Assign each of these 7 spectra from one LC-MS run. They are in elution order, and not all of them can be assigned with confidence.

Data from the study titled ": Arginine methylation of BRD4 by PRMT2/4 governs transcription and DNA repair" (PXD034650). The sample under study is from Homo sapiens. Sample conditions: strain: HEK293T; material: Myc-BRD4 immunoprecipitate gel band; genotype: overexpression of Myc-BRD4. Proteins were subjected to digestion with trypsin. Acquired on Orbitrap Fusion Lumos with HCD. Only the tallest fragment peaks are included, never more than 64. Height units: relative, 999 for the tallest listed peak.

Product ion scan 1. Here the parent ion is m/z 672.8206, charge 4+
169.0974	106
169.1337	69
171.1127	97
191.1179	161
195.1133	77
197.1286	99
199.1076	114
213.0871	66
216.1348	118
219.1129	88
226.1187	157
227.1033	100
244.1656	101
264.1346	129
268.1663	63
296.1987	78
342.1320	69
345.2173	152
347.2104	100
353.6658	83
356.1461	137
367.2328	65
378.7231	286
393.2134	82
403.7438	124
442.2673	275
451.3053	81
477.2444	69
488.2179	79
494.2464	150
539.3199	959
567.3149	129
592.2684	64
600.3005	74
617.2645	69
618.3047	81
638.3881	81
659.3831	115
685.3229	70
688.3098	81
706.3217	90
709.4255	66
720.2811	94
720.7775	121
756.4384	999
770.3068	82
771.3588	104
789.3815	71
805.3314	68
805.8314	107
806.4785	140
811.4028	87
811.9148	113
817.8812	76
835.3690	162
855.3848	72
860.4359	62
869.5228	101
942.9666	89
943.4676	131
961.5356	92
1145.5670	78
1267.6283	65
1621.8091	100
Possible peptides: {"FAKM(+15.99)PDEPEEPVVAVSSPAVPPPTK, carrying an iron(III) ion in place of three protons (+52.911 Da) at an undetermined site": 0.90}
Protein: Bromodomain-containing protein 4 (BRD4, O60885)
Peaks accounted for: 191.12: a2+; 219.11: b2+; 268.17: internal PAV; 296.20: internal PVV; 342.13: internal PDE; 345.22: y3+; 347.21: b3+; 353.67: b6++; 367.23: internal PVVA; 393.21: internal PPPT; 403.74: y8++; 442.27: y4+; 488.22: internal KM(+15.99)PD; 494.25: b4+; 539.32: y5+; 567.31: y12-NH3++; 638.39: y6+; 688.31: b6-H2O+; 706.32: b6+; 709.43: y7+; 720.28: b12++; 720.78: b12++ iso1; 805.33: b14++; 805.83: b14++ iso1; 806.48: y8+; 835.37: b7+

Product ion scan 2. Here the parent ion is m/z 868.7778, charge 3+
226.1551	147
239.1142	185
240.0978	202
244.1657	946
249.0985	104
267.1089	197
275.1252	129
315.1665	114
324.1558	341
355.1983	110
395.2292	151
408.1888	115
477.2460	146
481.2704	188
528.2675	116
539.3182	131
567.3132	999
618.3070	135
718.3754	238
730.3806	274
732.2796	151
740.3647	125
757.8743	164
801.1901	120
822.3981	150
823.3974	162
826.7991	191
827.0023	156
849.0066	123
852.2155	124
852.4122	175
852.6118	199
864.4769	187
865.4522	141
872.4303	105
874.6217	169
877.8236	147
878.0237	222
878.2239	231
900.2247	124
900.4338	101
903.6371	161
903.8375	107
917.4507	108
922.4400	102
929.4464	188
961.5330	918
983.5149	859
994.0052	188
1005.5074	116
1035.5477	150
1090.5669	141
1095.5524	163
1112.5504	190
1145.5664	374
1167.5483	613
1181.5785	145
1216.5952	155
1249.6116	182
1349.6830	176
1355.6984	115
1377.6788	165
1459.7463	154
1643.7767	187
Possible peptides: unidentified

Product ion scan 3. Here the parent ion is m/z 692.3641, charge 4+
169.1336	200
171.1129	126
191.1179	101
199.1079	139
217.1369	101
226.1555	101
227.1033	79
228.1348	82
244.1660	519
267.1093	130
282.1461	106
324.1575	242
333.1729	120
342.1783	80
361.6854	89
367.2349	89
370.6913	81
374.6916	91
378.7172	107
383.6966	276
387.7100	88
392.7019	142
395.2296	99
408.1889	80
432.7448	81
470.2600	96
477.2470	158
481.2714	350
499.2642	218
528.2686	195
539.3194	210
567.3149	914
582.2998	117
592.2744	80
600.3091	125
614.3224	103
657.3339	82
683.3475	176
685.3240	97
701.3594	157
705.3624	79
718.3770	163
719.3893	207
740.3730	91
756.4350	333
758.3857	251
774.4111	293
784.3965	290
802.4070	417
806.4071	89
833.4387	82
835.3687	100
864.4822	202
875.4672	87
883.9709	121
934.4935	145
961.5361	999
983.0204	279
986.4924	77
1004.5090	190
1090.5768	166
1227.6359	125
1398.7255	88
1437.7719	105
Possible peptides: {"RK(+27.99)ADTTTPTTIDPIHEPPSLPPEPK": 0.85, "(+27.99)-RKADTTTPTTIDPIHEPPSLPPEPK": 0.05}
The fragments leave the site open.
Elemental formula: C122H196N32O41
Precursor error: +1.3 ppm
Protein: Bromodomain-containing protein 4 (BRD4, O60885)
Peaks accounted for (top candidate): 171.11: internal TP-CO; 199.11: internal TP; 226.16: y2-H2O+; 227.10: internal EP; 228.13: internal K(+27.99)A; 244.17: y2+; 267.11: internal HE; 282.15: internal PPS; 324.16: internal EPP; 342.18: b6-H2O++; 392.70: b7-H2O++; 395.23: internal PPSL; 432.74: y8++; 470.26: y4+; 477.25: internal PIHE; 481.27: y9++; 499.26: b4+; 528.27: internal PTTID; 567.31: y5+; 582.30: b5-H2O+; 600.31: b5+; 614.32: y11++; 683.35: b6-H2O+; 701.36: b6+; 719.39: y13++; 774.41: a7+; 784.40: b7-H2O+; 802.41: b7+; 833.44: y15++; 864.48: y8+; 883.97: y16++; 934.49: y17++; 961.54: y9+; 983.02: y18++; 1090.58: y10+; 1227.64: y11+; 1437.77: y13+

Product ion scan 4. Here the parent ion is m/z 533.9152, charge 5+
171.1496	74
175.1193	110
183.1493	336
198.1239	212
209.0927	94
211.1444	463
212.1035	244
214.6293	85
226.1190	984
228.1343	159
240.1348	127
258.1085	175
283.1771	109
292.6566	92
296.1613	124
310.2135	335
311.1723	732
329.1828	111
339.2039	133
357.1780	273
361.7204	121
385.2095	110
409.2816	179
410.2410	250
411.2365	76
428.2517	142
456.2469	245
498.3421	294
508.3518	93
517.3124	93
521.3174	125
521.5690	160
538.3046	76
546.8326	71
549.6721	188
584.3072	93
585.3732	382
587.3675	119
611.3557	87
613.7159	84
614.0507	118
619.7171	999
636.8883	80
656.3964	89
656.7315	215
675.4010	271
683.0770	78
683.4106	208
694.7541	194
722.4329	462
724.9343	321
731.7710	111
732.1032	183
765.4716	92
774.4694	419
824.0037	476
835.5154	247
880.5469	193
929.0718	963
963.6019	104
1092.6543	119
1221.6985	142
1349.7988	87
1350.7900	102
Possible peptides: no confident match

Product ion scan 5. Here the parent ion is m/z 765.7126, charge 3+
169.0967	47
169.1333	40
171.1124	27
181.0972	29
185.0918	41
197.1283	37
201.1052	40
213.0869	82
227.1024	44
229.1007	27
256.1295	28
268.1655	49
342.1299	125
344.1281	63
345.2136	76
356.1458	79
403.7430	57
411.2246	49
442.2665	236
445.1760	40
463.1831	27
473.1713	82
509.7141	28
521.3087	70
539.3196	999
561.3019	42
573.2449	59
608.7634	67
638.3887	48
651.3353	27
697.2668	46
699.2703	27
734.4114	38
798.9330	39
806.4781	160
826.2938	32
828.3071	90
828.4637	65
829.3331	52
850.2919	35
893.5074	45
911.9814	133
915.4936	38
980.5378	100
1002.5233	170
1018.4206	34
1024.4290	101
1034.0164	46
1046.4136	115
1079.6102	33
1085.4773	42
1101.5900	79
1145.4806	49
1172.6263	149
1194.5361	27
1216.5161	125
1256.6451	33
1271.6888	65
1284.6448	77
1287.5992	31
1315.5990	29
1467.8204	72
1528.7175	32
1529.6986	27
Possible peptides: no reliable match

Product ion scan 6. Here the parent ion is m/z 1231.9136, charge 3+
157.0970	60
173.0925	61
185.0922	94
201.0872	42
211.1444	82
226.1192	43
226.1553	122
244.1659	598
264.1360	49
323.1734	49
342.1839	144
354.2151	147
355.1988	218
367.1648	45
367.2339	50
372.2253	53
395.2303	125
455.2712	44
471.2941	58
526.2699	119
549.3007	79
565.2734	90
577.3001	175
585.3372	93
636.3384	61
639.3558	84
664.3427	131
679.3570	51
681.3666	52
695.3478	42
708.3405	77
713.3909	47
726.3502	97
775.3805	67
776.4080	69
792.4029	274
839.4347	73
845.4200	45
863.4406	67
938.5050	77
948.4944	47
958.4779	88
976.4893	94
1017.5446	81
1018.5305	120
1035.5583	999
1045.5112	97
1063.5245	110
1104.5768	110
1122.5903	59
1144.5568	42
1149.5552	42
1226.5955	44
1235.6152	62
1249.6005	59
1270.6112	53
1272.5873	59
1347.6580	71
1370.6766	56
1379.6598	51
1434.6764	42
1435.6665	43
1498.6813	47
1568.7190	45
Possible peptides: {"EAPSPLMIHSPQM(+15.99)SQFQSLT(+79.97)HQSPPQQNVQPK": 0.45, "EAPSPLMIHSPQM(+15.99)SQFQSLTHQS(+79.97)PPQQNVQPK": 0.40, "EAPSPLMIHSPQM(+15.99)SQFQS(+79.97)LTHQSPPQQNVQPK": 0.05}
The fragments leave the site open.
Protein: Bromodomain-containing protein 4 (BRD4, O60885)
Peaks accounted for (top candidate): 157.10: internal PS-CO; 173.09: a2+; 185.09: internal PS; 201.09: b2+; 211.14: internal PL; 226.12: internal PQ; 226.16: y2-H2O+; 244.17: y2+; 323.17: internal PPQ; 342.18: internal PLM; 354.22: y3-H2O+; 355.20: y3-NH3+; 367.16: b4-H2O+; 372.23: y3+; 395.23: internal PSPL; 455.27: internal PLMI; 471.29: y4+; 526.27: internal PSPLM; 565.27: internal PPQQN; 577.30: b6-H2O+; 585.34: y5+; 639.36: internal PSPLMI; 664.34: internal PPQQNV; 679.36: internal PLMIHS; 695.35: internal PQQNVQ; 708.34: b7-H2O+; 713.39: y6+; 726.35: b7+; 839.43: b8+; 938.51: y8+; 948.49: a9+; 958.48: b9-H2O+; 976.49: b9+; 1018.53: y9-NH3+; 1035.56: y9+; 1045.51: b10-H2O+; 1063.52: b10+; 1104.58: y10-H2O+; 1122.59: y10+; 1370.68: y12-NH3+; 1435.67: b13+; 1568.72: y13+

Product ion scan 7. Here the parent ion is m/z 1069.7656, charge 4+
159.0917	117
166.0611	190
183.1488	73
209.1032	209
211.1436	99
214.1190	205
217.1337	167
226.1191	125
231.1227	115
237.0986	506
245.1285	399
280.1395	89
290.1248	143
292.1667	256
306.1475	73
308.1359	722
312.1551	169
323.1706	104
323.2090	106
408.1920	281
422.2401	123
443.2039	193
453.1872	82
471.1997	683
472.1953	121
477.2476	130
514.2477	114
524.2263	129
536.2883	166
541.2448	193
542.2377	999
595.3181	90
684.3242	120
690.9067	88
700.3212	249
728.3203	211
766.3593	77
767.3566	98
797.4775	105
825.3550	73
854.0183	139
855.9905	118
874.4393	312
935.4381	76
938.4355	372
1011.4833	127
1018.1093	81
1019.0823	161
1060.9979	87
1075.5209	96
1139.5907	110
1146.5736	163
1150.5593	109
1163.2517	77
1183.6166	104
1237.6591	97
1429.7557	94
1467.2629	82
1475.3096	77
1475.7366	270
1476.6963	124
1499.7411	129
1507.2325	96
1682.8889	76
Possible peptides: {"(+27.99)-HAAYAWPFYKPVDVEALGLHDYC(+57.02)DIIKHPMDM(+15.99)STIK": 0.35}
Peaks accounted for: 159.09: W immonium; 166.06: b1+; 209.10: a2+; 217.13: internal PF-CO; 237.10: b2+; 245.13: internal PF; 280.14: a3+; 290.12: b3-H2O+; 292.17: internal YK; 306.15: internal AAY; 308.14: b3+; 312.16: internal PVD; 408.19: internal PFY; 443.20: a4+; 453.19: b4-H2O+; 471.20: b4+; 524.23: b5-H2O+; 536.29: internal PFYK; 542.24: b5+; 595.32: y5+; 700.32: a6+; 728.32: b6+; 874.44: y8-CH4SO+; 938.44: y8+; 1139.59: y10-CH4SO+; 1429.76: y12+; 1507.23: y26++